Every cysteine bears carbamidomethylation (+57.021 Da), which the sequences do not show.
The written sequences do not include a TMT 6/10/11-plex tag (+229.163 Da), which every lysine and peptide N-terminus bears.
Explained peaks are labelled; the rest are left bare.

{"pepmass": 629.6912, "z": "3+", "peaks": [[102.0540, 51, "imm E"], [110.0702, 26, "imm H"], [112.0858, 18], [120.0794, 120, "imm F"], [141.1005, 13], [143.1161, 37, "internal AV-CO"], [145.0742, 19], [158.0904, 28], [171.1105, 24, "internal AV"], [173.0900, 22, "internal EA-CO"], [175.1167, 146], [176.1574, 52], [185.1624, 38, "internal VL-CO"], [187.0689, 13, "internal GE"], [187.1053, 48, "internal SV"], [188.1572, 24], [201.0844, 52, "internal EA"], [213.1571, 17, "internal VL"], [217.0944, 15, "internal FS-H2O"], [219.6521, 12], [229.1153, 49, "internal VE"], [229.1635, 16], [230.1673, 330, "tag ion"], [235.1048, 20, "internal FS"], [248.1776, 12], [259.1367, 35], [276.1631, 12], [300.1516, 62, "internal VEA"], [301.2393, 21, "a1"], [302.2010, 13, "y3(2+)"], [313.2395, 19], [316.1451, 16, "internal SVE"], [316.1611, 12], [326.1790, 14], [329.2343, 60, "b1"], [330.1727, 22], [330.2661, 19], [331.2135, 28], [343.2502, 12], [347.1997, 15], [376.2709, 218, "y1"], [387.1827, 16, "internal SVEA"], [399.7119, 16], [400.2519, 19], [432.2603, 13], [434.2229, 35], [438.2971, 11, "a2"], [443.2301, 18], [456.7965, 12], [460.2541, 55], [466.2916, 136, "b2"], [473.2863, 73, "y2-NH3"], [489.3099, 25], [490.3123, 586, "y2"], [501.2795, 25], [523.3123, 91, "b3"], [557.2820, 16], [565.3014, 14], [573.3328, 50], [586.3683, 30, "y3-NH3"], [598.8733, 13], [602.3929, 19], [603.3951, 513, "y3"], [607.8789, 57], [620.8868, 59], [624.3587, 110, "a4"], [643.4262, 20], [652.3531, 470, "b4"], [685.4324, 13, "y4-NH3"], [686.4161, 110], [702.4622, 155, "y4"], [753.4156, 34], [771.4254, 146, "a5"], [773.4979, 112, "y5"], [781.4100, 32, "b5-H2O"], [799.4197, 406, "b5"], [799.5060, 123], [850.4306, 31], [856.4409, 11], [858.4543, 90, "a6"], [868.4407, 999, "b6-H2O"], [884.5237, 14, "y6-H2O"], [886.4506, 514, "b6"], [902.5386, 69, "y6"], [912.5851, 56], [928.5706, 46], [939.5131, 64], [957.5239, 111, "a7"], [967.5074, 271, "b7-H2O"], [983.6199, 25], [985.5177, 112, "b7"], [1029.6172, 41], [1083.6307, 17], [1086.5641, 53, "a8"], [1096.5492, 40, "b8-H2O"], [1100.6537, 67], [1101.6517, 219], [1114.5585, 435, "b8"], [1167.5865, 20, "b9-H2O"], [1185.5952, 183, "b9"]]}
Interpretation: VHGEFSVEAVLNK
Probability: 99%
Theoretical neutral mass: 1886.0667 Da; Error: -7.9 ppm; Matched intensity: 79%; Cleavages seen: 12 of 12; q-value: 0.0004; Organism: Nematostella vectensis; Neutral mass: 1886.052 Da; Order taken from the database: none

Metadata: The biological source of the sample is Nematostella vectensis. Experimental condition: material: decellularized mesoglea (extracellular matrix). Proteolytic enzyme: trypsin. The mass spectrometer was Q Exactive.